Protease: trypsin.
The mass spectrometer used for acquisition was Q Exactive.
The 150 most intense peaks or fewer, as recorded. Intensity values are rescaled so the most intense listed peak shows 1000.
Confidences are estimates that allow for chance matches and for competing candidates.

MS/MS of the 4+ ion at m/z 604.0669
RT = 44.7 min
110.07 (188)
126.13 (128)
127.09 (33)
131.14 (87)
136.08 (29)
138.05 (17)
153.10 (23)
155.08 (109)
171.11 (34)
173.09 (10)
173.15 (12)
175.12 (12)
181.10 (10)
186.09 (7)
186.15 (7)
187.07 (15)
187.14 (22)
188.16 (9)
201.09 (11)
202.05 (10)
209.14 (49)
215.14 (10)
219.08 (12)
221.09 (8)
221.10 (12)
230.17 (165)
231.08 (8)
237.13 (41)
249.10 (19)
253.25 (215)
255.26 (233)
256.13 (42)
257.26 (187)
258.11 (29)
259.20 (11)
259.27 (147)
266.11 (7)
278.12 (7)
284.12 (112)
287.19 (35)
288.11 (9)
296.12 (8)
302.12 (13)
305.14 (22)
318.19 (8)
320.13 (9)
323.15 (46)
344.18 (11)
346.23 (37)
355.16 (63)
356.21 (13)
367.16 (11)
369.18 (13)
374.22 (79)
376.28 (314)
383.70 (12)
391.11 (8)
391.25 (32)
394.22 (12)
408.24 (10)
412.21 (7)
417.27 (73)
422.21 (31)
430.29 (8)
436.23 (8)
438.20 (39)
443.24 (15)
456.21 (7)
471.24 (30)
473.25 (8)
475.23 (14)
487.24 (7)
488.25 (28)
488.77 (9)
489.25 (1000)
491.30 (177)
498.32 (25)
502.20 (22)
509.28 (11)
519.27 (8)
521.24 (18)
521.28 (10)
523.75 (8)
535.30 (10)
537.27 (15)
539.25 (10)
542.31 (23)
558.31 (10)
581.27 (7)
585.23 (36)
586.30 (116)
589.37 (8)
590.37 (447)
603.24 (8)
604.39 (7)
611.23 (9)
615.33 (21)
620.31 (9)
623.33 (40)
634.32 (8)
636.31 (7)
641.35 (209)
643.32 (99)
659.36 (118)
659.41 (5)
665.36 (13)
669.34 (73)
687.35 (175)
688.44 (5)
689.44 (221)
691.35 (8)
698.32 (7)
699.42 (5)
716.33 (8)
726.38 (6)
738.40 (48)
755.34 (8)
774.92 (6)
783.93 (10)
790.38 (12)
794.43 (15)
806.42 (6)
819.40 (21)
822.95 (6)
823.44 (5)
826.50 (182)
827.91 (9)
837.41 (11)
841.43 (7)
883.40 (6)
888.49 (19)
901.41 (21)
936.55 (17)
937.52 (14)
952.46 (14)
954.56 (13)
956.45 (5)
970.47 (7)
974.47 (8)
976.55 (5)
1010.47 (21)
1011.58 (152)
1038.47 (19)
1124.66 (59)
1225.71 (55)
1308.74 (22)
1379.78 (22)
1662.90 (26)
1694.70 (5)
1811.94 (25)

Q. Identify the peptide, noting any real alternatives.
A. [TMT6plex]-GSDPTPGEAM[Oxidation]TIGQHVVDK[TMT6plex] [confident]

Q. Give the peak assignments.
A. y1 (376.28); y2 (491.30); y3 (590.37); y4 (689.44); y5 (826.50); y6 (954.56); y7 (1011.58); y8 (1124.66); y9 (1225.71); b1 (287.19); b2 (374.22); b3 (489.25); b4 (586.30); b5 (687.35); b7 (841.43); b8 (970.47); y6-H2O (936.55); y6-NH3 (937.52); y10-CH4SO (1308.74); y11-CH4SO (1379.78); y13-H2O(2+) (806.42); y14-CH4SO (1662.90); b2-H2O (356.21); b3-H2O (471.24); b5-H2O (669.34); b8-H2O (952.46); a1 (259.20); a2 (346.23); a4 (558.31); a5 (659.36); internal-PG-CO (127.09); internal-PG (155.08); internal-IG (171.11); internal-EA-CO (173.09); internal-GQ (186.09); internal-GE (187.07); internal-TI-CO (187.14); internal-EA (201.09); internal-HV-CO (209.14); internal-TI (215.14); internal-AM[Oxidation] (219.08); internal-HV (237.13); internal-TPG (256.13); internal-GEA (258.11); internal-PGE-H2O (266.11); internal-PGE (284.12); internal-AM[Oxidation]T-H2O (302.12); internal-AM[Oxidation]T (320.13); internal-GQH (323.15); internal-PGEA (355.16); internal-GQHV (422.21); internal-IGQH (436.23); internal-PGEAM[Oxidation] (502.20); internal-PGEAM[Oxidation]T (603.24); imm. H (110.07); cleaved tag (230.17); tag reporter (126.13); tag reporter (131.14)

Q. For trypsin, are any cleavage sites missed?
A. No missed sites.

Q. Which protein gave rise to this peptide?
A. Oil body-associated protein 2A (KIW84_015179, A0A9D5BQ22, Pisum sativum), residues 15 to 33.

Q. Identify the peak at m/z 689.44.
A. For m/z 689.44, the assignment is y4: the last 4 residues (VVDK), charge 1+.

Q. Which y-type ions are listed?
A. y1, y2, y3, y4, y5, y6, y7, y8 and y9.